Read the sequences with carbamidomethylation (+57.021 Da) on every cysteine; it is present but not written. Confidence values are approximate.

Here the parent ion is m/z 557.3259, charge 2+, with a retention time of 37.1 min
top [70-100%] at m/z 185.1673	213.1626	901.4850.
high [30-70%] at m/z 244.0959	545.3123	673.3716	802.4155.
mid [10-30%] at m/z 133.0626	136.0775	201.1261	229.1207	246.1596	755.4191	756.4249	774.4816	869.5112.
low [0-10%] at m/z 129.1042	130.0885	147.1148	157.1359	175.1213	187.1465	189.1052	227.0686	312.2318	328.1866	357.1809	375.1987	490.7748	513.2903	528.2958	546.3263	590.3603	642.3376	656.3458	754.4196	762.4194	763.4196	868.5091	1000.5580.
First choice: IVVEQGIEAR [0.99]
Mods: none
Mass error: +16.4 ppm
Ion assignments: 175.1213 -> y1, 185.1673 -> a2, 201.1261 -> int VE-CO, 213.1626 -> b2, 229.1207 -> int VE, 246.1596 -> y2, 312.2318 -> b3, 328.1866 -> y6-H2O++, 357.1809 -> int VEQ, 545.3123 -> y5, 656.3458 -> y6-NH3, 673.3716 -> y6, 802.4155 -> y7, 901.4850 -> y8, 1000.5580 -> y9

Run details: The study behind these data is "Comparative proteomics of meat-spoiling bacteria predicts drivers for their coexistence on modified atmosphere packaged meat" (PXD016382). Sample details: material: bacterial cells; medium: meat simulation medium; time: exponential growth phase. Peptides were produced with trypsin as the protease. The peptide ions were fragmented by HCD; the mass spectrometer was Q Exactive HF-X.